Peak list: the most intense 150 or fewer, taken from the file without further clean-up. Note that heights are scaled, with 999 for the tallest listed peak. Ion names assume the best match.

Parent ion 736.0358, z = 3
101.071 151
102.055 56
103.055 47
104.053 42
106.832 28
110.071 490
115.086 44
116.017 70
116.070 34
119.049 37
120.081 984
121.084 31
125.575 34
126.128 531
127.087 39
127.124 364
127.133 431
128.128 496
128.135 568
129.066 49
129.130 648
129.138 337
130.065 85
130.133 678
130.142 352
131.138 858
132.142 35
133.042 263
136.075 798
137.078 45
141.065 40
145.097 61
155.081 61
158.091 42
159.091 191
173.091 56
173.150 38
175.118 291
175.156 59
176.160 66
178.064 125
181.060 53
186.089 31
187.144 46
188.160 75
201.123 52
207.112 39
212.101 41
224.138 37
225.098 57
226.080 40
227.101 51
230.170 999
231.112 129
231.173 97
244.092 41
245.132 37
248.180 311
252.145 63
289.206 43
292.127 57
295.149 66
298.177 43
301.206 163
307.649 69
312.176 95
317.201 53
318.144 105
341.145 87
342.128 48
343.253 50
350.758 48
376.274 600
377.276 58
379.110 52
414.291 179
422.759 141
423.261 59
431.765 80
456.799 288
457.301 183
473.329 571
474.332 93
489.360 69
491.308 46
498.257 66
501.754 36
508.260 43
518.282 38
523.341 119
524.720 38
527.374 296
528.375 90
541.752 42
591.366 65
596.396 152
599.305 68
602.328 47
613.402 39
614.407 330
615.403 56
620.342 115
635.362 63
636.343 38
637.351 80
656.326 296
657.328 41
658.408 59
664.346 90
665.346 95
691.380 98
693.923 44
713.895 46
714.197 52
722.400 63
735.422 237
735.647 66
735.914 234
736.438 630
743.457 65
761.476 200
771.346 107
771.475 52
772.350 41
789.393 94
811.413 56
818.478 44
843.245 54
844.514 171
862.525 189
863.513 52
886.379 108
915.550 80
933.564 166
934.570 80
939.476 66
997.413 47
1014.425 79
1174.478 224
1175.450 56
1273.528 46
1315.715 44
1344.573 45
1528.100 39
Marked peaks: Imm-Q at 101.071 | Imm-H at 110.071 | Imm-F at 120.081 | Imm-F+i at 121.084 | reporter ion at 126.128 | reporter ion at 127.124 | reporter ion at 127.133 | reporter ion at 128.128 | reporter ion at 128.135 | reporter ion at 129.130 | reporter ion at 129.138 | reporter ion at 130.133 | reporter ion at 130.142 | reporter ion at 131.138 | reporter ion+i at 132.142 | Imm-C(cam) at 133.042 | y1-NH3 at 158.091 | Imm-W at 159.091 | y1 at 175.118 | cleaved tag at 230.170 | cleaved tag+i at 231.173 | y2-NH3 at 295.149 | b1 at 301.206 | y2 at 312.176 | b2 at 414.291 | y3 at 498.257 | b3 at 527.374 | b3+i at 528.375 | b4-H2O at 596.396 | y4 at 599.305 | b4 at 614.407 | y5 at 656.326 | y5+i at 657.328 | b5-H2O at 743.457 | b5 at 761.476 | y6 at 771.346 | y6+i at 772.350 | b6-H2O at 844.514 | b6 at 862.525 | y7 at 886.379 | b7-H2O at 915.550 | b7 at 933.564 | b7+i at 934.570 | y8-NH3 at 997.413 | y8 at 1014.425 | y9 at 1174.478 | y10 at 1273.528 | y11 at 1344.573
ID: [TMT6plex]-ALLSFTAVC[Carbamidomethyl]QDDGTWHR (confident, 99%)
PTMs: a TMT 6/10/11-plex tag on the N-terminus and carbamidomethylation on C9; Chemical formula: C94[13C]4H149N26[15N]O29S; Mass error: +0.7 ppm; Explained intensity: 58%; Cleavages seen: 16 of 16; Precursor neutral mass: 2205.086 Da; Order not fixed by the main ion series: none

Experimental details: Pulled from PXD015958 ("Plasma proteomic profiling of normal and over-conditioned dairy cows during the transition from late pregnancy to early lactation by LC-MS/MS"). The sample was taken from Bos taurus. Sample conditions: strain: Holstein; material: blood plasma. For digestion, trypsin was used. Which instrument? Q Exactive Plus.